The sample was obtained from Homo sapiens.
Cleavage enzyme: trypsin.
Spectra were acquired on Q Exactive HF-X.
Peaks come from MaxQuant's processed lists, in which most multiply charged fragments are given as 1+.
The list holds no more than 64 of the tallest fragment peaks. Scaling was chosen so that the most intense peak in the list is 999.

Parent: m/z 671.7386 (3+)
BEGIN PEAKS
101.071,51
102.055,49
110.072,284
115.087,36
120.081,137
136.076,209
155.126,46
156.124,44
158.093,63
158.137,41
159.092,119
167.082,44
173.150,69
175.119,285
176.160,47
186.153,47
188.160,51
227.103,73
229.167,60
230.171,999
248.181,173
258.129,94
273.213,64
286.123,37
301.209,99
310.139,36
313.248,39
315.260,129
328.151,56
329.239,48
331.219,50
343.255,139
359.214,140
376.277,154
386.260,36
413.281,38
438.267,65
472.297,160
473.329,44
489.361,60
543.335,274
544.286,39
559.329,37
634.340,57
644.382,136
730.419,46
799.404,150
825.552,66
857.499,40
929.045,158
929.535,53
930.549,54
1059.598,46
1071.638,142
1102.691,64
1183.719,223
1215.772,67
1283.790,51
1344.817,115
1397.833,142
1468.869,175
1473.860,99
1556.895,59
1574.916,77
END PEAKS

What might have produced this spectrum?
[TMT6plex]-AHFK[TMT6plex]ELVNAVATVR
Confidence: very strong, 99%
Alternatives: nothing close

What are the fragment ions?
imm. E = 102.055, imm. H = 110.072, imm. F = 120.081, y(1)-NH3 = 158.093, y(1) = 175.119, whole tag = 230.171, a(1) = 273.213, b(1) = 301.209, b(2) = 438.267, y(7) = 730.419, b(5) = 1071.638, b(7) = 1283.790, b(8) = 1397.833, b(9) = 1468.869

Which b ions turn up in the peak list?
b1, b2, b5, b7, b8 and b9.

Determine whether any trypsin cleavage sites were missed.
1, namely after K4.